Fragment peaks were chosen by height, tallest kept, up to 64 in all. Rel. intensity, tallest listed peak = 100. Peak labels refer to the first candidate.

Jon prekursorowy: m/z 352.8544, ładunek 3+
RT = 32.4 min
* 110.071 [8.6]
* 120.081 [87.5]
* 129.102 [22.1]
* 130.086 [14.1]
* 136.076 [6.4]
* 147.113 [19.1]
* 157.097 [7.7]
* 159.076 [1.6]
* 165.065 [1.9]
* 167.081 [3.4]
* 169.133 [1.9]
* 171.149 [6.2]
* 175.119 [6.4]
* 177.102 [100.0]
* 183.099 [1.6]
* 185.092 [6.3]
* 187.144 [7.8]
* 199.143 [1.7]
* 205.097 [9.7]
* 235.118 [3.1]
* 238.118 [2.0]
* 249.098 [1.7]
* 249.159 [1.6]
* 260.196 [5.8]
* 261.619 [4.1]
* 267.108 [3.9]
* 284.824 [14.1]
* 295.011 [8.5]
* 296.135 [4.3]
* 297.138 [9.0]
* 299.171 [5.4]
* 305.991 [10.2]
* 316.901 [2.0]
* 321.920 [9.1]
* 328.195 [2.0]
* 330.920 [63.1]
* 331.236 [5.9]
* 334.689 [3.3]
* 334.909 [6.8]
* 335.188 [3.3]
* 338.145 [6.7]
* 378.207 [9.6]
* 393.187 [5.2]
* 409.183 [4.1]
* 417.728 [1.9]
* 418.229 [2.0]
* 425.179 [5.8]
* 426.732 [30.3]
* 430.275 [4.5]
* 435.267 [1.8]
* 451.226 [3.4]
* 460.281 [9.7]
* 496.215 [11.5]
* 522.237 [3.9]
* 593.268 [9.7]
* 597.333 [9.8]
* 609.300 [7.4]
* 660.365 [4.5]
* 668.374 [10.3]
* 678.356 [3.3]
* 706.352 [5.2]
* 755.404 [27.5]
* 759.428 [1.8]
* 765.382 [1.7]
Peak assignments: y1 +K 147.113, y2 +L 260.196, y3 +A 331.236, y4 +E 460.281, y5 +H 597.333, y5++ 299.171, y6 +A 668.374, y6++ 334.689, y7 +S 755.404, y7++ 378.207, y8++ +P 426.732, y8+++ 284.824, b2 +GF 205.097, y1-H2O 129.102, y1-NH3 130.086, y8-H2O++ 417.728, a2 177.102, int(PS-CO) 157.097, int(SA) 159.076, int(PS-H2O) 167.081, int(PS) 185.092, int(HE-H2O) 249.098, int(HE) 267.108, int(SAH) 296.135, int(AHE) 338.145, int(PSAH) 393.187, int(AHEA) 409.183, int(SAHE) 425.179, int(HEAL) 451.226, int(PSAHEA) 593.268, Imm-H 110.071, Imm-F 120.081, y8-H2O++ M+1 418.229
ID: GFPSAHEALK (high, 99%)
Calculated mass: 1055.5400 Da
Mass error: +1.3 ppm
Backbone bonds with an ion: 8 of 9
Protein: Proline and serine-rich protein 2 (PROSER2, Q86WR7)
Residues: 344-353
Taxon: Homo sapiens
Observed mass: 1055.541 Da
Stretches of unproven order: G1-F2

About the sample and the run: Biological source: Homo sapiens. Fragmented using HCD.